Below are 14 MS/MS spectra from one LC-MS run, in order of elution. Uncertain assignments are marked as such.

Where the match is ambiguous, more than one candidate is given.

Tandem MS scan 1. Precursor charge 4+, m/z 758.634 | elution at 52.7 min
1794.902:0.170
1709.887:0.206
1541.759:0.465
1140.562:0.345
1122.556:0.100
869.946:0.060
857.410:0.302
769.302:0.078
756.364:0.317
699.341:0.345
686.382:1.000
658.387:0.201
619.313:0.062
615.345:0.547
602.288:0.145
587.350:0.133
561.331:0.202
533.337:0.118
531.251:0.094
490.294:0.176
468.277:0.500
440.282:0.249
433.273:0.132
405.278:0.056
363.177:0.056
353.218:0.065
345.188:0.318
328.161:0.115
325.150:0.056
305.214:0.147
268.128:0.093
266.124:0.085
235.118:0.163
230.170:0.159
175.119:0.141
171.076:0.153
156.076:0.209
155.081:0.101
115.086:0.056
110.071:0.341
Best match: (tmtpro)-QGAP(ox)GASGDRGPP(ox)GPVGPP(ox)GLTGPAGEP(ox)GR - 0.25; else (tmtpro)-QGAPGASGDRGP(ox)P(ox)GPVGPP(ox)GLTGPAGEP(ox)GR - 0.05
These differ only in where the modification sits.
Identified fragments under the best match:
b14	1541.76
y7	699.34
y12	1140.56
y3	345.19
y8	756.36
y9	857.41
b3	561.33
b2	490.29
b17	1794.90
internal P(ox)G	171.08
tag ion	305.21
y6	602.29
y1	175.12
b1	433.27
a3	533.34
y3-NH3	328.16
internal GP	155.08
y12-H2O	1122.56
y5	531.25
internal GPP(ox)	268.13
y13^2	619.31
internal GPP(ox)G	325.15
a1	405.28

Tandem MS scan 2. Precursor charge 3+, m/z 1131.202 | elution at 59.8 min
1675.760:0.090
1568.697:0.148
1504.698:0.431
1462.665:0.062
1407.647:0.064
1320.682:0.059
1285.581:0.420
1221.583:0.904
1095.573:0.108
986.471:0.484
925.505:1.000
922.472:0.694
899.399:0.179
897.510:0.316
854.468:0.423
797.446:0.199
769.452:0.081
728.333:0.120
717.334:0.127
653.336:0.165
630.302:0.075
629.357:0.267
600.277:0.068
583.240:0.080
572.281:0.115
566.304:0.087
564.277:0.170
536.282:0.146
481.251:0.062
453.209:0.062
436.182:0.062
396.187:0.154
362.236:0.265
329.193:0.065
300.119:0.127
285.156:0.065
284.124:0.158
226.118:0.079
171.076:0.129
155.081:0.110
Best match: (tmtpro)-GPP(ox)GPAGAP(ox)GPQGFQGNPGEP(ox)GEP(ox)GVSGPM(ox)GPR - 0.30; else (tmtpro)-GPP(ox)GPAGAP(ox)GPQGFQGNPGEP(ox)GEP(ox)GVSGP(ox)MGPR - 0.05
These differ only in where the modification sits.
Identified fragments under the best match:
b8	925.51
y13-CH4SO	1221.58
y10-CH4SO	922.47
y10	986.47
y16-CH4SO	1504.70
b7	854.47
y13	1285.58
a8	897.51
b4	629.36
b1	362.24
b6	797.45
y7-CH4SO	653.34
internal PGE	284.12
internal P(ox)GPQ	396.19
y16	1568.70
internal P(ox)G	171.08
internal GEP(ox)	300.12
y7	717.33
internal GP	155.08
b10	1095.57
y18-CH4SO	1675.76
y6-CH4SO	566.30
a6	769.45
internal PQ	226.12
y6	630.30
internal P(ox)GPQGF	600.28
y3	329.19
y15-CH4SO	1407.65
internal P(ox)GPQG	453.21
b12	1320.68

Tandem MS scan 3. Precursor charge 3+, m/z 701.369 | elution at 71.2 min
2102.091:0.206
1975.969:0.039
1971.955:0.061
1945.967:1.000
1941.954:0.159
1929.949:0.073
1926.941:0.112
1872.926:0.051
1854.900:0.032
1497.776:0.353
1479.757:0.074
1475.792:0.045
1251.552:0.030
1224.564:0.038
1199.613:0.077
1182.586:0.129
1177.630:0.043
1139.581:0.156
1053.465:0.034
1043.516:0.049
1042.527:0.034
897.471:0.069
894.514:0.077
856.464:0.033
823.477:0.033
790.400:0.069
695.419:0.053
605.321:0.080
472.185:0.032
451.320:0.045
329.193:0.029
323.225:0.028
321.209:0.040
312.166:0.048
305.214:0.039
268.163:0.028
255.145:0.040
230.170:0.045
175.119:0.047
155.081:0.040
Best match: (tmtpro)-QGDQGIPGEAGAPGLVGPR with a sodium ion in place of a proton (+21.982 Da); the site is not settled - 0.40
Identified fragments:
y16	1497.78
parent	2102.09
y13-NH3	1182.59
b3	605.32
y13	1199.61
y10	894.51
y16-H2O	1479.76
b5	790.40
y7	695.42
y3-NH3	312.17
y1	175.12
y2-NH3	255.15
tag ion	305.21
y9	823.48
y3	329.19
internal GIP	268.16

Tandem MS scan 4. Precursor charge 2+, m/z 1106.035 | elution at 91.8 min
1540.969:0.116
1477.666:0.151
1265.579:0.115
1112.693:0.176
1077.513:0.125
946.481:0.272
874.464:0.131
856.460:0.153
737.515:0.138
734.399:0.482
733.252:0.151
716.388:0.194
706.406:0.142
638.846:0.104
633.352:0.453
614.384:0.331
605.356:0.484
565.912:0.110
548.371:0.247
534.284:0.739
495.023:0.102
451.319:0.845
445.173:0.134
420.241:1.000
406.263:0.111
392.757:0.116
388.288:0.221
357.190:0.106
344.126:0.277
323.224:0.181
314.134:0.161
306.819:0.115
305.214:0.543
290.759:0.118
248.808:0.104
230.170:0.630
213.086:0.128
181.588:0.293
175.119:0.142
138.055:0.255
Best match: (tmtpro)-N(deam)NVTPDMMEEMYK(tmtpro) - 0.98
Modified residues: a TMTpro tag on the N-terminus, deamidation on N1 and a TMTpro tag on K13
Molecular formula: C82[13C]14H153N17[15N]4O31S3
Calculated mass: 2210.0555 Da
Cleavages seen: 9 of 12
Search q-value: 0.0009
From protein: Large ribosomal subunit protein uL18 (Rpl5, P47962)
Identified fragments:
b1	420.24
y1	451.32
b2	534.28
tag ion	305.21
a3	605.36
b4	734.40
b3	633.35
y2	614.38
internal PDM	344.13
b6	946.48
b4-H2O	716.39
internal TPD	314.13
y4-H2O	856.46
y9	1477.67
internal PDMMEE	733.25
a4	706.41
internal TPDM	445.17
y4	874.46
internal PD	213.09
b7	1077.51
y7	1265.58

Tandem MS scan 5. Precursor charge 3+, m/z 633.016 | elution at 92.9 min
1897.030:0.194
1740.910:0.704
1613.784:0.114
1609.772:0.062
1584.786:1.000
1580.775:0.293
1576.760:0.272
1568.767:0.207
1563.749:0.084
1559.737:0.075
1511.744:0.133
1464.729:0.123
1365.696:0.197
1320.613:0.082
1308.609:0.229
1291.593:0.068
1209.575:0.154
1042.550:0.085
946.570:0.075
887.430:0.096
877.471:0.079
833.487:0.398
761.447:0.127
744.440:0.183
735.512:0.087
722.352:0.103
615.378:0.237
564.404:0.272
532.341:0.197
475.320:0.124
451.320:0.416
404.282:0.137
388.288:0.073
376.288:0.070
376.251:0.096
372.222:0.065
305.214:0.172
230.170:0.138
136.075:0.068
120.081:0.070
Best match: (tmtpro)-VQPYLDEFQK(tmtpro) with a sodium ion in place of a proton (+21.982 Da); the site is not settled - 0.40
Identified fragments:
y1	451.32
b2	532.34
y8	1365.70
parent	1897.03
tag ion	305.21
b1	404.28
b6	1042.55
a1	376.29
immonium F	120.08
immonium Y	136.08

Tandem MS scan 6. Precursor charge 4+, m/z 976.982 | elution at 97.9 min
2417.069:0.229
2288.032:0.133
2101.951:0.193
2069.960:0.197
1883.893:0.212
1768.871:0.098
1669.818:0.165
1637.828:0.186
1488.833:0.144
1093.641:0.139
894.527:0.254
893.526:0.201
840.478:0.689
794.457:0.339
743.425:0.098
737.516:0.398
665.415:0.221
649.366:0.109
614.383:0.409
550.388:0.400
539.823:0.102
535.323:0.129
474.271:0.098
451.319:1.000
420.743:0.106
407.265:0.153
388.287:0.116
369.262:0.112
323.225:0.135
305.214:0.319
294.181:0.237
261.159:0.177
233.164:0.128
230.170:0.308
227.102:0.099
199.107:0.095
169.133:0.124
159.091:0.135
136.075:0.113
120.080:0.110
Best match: no peptide assigned

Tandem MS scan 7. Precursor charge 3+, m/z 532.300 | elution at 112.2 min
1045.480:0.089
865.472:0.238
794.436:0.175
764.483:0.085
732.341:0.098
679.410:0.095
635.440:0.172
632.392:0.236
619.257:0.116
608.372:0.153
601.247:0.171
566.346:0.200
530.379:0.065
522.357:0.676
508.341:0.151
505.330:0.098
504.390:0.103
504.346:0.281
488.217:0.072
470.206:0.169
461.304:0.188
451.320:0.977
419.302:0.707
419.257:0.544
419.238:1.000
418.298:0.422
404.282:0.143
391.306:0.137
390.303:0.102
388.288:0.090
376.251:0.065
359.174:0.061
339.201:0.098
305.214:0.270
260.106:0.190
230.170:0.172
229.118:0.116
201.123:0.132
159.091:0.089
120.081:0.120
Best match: EVMQMLVELAK(tmtpro) - 0.99
Modified residues: a TMTpro tag on K11
Molecular formula: C64[13C]7H124N14[15N]2O20S2
Calculated mass: 1593.8795 Da
Cleavages seen: 8 of 10
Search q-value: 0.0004
Identified fragments:
y1	451.32
y2	522.36
y2-H2O	504.35
tag ion	305.21
y3	635.44
b5-H2O	601.25
b4-H2O	470.21
a2	201.12
b2	229.12
b5	619.26
y2-NH3	505.33
b6	732.34
y4	764.48
b4	488.22
internal VMQ	359.17

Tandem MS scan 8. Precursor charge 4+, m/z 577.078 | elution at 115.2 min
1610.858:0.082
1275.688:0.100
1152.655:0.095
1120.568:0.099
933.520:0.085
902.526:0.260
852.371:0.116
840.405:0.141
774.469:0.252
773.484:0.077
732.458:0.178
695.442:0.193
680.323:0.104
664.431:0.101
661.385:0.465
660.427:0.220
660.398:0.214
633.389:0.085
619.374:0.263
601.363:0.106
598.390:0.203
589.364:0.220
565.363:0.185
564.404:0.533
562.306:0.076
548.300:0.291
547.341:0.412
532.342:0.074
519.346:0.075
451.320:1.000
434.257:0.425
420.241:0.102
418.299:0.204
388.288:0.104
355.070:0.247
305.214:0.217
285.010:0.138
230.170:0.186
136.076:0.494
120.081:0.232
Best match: (tmtpro)-EILVGDVGATITDPFK(tmtpro) with a sodium ion in place of a proton (+21.982 Da); the site is not settled - 0.40
Identified fragments:
y1	451.32
b1	434.26
b2	547.34
immonium F	120.08
b3	660.43
tag ion	305.21
y2	598.39
y3	695.44
y9	1275.69
b13	1610.86
a2	519.35

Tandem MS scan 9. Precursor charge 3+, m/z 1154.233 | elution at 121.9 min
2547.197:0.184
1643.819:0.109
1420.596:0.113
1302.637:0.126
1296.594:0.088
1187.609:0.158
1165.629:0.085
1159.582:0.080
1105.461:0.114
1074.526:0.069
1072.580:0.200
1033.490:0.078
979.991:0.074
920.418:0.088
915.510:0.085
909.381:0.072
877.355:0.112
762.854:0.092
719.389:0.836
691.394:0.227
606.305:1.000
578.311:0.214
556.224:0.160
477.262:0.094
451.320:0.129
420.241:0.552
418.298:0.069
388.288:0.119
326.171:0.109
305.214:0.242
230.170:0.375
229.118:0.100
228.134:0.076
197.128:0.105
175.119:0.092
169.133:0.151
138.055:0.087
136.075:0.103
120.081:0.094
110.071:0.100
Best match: (tmtpro)-DGELPVEDDIDLSDVELDDLEK(tmtpro)DEL with a sodium ion in place of a proton (+21.982 Da) (unlocalised) - 0.40
Identified fragments:
b3	606.31
b4	719.39
b1	420.24
tag ion	305.21
a4	691.39
a3	578.31
y6	1072.58
internal PVEDD	556.22
y7	1187.61
internal PV-CO	169.13
y8	1302.64
internal PVE	326.17
y11	1643.82
internal PV	197.13
internal VE	229.12
b2	477.26
b6	915.51
b8	1159.58
y14^2	979.99

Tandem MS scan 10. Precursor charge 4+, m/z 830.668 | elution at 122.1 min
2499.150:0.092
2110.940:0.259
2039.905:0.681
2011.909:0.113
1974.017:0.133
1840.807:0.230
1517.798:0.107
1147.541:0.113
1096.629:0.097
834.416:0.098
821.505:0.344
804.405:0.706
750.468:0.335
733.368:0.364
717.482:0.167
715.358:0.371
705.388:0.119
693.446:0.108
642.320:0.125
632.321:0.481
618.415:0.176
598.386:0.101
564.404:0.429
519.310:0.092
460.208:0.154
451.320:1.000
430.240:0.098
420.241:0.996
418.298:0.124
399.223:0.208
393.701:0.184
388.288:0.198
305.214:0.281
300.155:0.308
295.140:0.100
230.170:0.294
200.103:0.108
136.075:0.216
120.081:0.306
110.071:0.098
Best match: (tmtpro)-DPDTAIDDAQVELDAQALFQAGELK(tmtpro) + a calcium ion in place of two protons (+37.947 Da) (site open) - 0.90
From protein: Annexin A5 (Anxa5, P48036)
Identified fragments:
y1	451.32
b1	420.24
b5	804.41
b16	2039.91
b3	632.32
y2	564.40
b4-H2O	715.36
b4	733.37
y5	821.51
y4	750.47
internal AID	300.16
immonium F	120.08
tag ion	305.21
b17	2110.94
b14	1840.81
y15	1974.02
b8	1147.54
a16	2011.91
internal AQ	200.10
y3	693.45
y7	1096.63
b20	2499.15

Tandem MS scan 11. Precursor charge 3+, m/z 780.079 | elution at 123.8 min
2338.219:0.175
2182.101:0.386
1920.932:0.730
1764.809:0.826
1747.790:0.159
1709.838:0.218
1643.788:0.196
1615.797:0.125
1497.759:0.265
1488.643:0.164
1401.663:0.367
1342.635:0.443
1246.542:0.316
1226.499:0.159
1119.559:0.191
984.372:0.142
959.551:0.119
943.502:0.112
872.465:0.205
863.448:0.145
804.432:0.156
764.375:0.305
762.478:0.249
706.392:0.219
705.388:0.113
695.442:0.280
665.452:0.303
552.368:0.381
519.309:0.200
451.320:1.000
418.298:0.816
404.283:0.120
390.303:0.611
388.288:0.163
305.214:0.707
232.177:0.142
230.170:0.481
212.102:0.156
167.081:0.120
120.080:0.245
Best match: (tmtpro)-IPNPDFFEDLEPFK(tmtpro) with a sodium ion in place of a proton (+21.982 Da) (unlocalised) - 0.40
Identified fragments:
y1	451.32
b1	418.30
y13	1920.93
tag ion	305.21
a1	390.30
b9	1401.66
y3	695.44
y9	1497.76
immonium F	120.08
y11	1709.84
b11	1643.79
parent	2338.22
a11	1615.80

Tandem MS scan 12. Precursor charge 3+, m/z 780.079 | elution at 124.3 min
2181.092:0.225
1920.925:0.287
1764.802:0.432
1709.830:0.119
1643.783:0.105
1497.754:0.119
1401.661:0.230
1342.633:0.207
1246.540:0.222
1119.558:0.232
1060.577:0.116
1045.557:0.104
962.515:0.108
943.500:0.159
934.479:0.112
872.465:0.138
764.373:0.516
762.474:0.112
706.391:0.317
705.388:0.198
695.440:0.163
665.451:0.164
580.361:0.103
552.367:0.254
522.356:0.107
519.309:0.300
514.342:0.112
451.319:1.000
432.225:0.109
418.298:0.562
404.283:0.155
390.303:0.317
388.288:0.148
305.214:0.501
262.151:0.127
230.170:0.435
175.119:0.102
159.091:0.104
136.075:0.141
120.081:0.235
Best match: (tmtpro)-IPNPDFFEDLEPFK(tmtpro) + a sodium ion in place of a proton (+21.982 Da) (site open) - 0.40
Identified fragments:
y1	451.32
b1	418.30
tag ion	305.21
a1	390.30
y13	1920.93
immonium F	120.08
b9	1401.66
y3	695.44
y11	1709.83
b11	1643.78

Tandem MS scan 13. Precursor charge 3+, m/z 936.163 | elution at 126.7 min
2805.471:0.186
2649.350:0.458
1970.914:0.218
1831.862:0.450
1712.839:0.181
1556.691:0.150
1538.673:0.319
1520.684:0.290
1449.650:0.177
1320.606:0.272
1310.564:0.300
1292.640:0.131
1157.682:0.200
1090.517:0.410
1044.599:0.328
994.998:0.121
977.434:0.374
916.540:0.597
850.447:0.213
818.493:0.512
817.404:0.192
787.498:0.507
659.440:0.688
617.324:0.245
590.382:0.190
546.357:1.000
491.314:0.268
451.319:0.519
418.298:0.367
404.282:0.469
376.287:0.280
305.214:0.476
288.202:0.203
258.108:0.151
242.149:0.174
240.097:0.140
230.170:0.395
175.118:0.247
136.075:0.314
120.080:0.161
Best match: (tmtpro)-VSVLDYLSYAVYQQGDLDK(tmtpro) with a sodium ion in place of a proton (+21.982 Da); the site is not settled - 0.40
Identified fragments:
y1	451.32
b5	818.49
tag ion	305.21
b1	404.28
immonium Y	136.08
a1	376.29
b2	491.31
b3	590.38
y12	1712.84
y8	1292.64
y14^2	995.00

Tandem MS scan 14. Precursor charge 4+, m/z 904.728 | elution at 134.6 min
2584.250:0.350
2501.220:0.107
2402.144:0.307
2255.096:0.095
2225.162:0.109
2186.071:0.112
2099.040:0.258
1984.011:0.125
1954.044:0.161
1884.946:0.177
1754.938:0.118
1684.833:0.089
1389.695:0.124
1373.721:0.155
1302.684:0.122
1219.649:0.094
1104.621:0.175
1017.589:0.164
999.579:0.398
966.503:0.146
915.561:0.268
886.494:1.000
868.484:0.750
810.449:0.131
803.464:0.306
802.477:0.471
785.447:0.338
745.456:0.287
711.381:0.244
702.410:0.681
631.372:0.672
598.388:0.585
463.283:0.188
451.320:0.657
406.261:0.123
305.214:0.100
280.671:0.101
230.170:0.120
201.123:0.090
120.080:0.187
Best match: no confident match

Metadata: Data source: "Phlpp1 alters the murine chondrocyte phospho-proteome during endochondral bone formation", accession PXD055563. Source species: Mus musculus. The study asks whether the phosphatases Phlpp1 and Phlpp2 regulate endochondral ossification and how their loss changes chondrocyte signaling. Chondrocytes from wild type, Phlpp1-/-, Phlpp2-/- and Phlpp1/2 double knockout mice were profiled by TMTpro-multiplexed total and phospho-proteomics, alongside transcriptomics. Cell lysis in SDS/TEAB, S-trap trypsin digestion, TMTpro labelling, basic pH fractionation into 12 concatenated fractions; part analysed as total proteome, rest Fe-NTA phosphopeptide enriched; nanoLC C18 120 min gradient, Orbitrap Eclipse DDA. The sample was digested using trypsin.